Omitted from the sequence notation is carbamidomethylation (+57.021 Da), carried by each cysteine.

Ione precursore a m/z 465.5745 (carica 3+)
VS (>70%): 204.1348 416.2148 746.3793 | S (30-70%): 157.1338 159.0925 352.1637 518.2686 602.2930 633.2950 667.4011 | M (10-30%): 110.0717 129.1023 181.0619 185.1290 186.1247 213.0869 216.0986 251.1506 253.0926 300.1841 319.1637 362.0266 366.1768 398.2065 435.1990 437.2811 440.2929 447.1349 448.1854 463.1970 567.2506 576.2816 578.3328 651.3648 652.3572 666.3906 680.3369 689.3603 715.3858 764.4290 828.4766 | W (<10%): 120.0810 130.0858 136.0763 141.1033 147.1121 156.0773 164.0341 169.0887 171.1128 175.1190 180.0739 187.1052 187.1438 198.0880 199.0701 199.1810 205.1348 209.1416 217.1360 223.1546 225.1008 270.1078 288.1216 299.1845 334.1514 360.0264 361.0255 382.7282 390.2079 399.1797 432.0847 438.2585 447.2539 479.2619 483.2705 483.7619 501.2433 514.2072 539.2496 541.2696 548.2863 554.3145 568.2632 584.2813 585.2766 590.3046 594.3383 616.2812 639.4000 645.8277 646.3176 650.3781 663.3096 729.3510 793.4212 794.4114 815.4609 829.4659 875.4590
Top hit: SQVDHIIWPDGK
P(correct): 99%
Chemical formula: C63H95N17O19 | Mass error: +1.9 ppm | Backbone bonds with an ion: 9 of 11 | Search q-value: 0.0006 | Stretches of unproven order: S1-Q2, V3-D4
Fragment assignments:
| m/z | ion |
|---|---|
| 110.0717 | imm H |
| 129.1023 | y1-H2O |
| 130.0858 | y1-NH3 |
| 147.1121 | y1 |
| 159.0925 | imm W |
| 186.1247 | y2-H2O |
| 187.1052 | y2-NH3 |
| 198.0880 | b2-H2O |
| 199.0701 | b2-NH3 |
| 204.1348 | y2 |
| 216.0986 | b2 |
| 270.1078 | int(PDG) |
| 319.1637 | y3 |
| 352.1637 | int(VDH) |
| 366.1768 | int(DHI) |
| 398.2065 | y4-H2O |
| 399.1797 | y4-NH3 |
| 416.2148 | y4 |
| 479.2619 | int(DHII) |
| 483.2705 | y8^2 |
| 567.2506 | b5 |
| 584.2813 | y5-H2O |
| 585.2766 | y5-NH3 |
| 590.3046 | y10^2 |
| 602.2930 | y5 |
| 616.2812 | b11-NH3^2 |
| 645.8277 | y11-NH3^2 |
| 663.3096 | b6-NH3 |
| 680.3369 | b6 |
| 715.3858 | y6 |
| 793.4212 | b7 |
| 828.4766 | y7 |

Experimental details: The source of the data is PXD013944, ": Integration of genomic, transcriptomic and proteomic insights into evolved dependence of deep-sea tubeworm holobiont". Recorded for this sample: organism: Paraescarpia echinospica with endosymbiont; material: trophosome; setting: deep-sea cold seep. The sample was digested using trypsin. The mass spectrometer used for acquisition was LTQ Orbitrap.